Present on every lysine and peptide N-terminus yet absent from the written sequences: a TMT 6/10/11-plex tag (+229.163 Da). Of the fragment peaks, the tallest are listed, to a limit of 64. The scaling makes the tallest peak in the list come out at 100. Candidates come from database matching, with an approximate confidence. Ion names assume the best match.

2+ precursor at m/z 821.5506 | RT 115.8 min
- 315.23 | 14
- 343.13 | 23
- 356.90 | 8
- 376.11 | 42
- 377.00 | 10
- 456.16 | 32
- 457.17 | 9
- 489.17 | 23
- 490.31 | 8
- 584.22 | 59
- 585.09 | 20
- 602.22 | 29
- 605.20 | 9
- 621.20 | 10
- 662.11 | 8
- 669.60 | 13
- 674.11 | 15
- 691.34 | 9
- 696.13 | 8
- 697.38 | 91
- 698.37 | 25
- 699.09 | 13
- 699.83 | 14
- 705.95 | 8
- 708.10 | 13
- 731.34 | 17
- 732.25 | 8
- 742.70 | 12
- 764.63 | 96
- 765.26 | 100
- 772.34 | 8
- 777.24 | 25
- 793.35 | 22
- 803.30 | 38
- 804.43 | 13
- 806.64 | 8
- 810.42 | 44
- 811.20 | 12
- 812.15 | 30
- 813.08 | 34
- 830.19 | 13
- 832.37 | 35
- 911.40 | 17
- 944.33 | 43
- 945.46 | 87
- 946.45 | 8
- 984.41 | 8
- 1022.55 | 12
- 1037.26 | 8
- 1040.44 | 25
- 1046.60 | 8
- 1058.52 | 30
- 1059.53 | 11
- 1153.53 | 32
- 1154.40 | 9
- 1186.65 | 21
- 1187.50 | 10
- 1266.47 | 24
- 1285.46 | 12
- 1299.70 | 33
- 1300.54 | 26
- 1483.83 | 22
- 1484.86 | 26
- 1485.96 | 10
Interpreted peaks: b4 = 697.38; y6 = 945.46; b3 = 584.22; b5 = 810.42; y1 = 376.11; y5 = 832.37; y9 = 1299.70; b8 = 1153.53; b2 = 456.16; precursor-H2O++ = 812.15; y7 = 1058.52; y3 = 602.22; y9 isotope = 1300.54; b7 = 1040.44; b4 isotope = 698.37; b1 = 343.13; y2 = 489.17; b5-NH3 = 793.35; y8 = 1186.65; b3 isotope = 585.09; b6 = 911.40; y4 = 731.34; a1 = 315.23; b7-H2O = 1022.55; y7 isotope = 1059.53; y8 isotope = 1187.50; y1 isotope = 377.00; b8 isotope = 1154.40; b2 isotope = 457.17; y6 isotope = 946.45; y2 isotope = 490.31; y4 isotope = 732.25
First choice: ILQIITELIK
Conf.: near certain, 99%
Mods: only the fixed ones; Mass error: +1.2 ppm; Intensity explained: 57%; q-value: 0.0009; Protein match: ATP-dependent RNA helicase DHX29 (DHX29, Q7Z478); Residues the ladder does not order: none

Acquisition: The origin of the sample is Homo sapiens. Experimental condition: strain: WM3918; material: melanoma cells; genotype: CRKL overexpression; extract: anti-V5 immunoprecipitation; multiplexed groups: V5-tagged CRKL bait (6 replicates) and untagged CRKL control (5 replicates). The digest was prepared with trypsin. Spectra from Orbitrap Fusion Lumos, fragmentation method CID. MS2 resolution: low (0.5 m/z tolerance).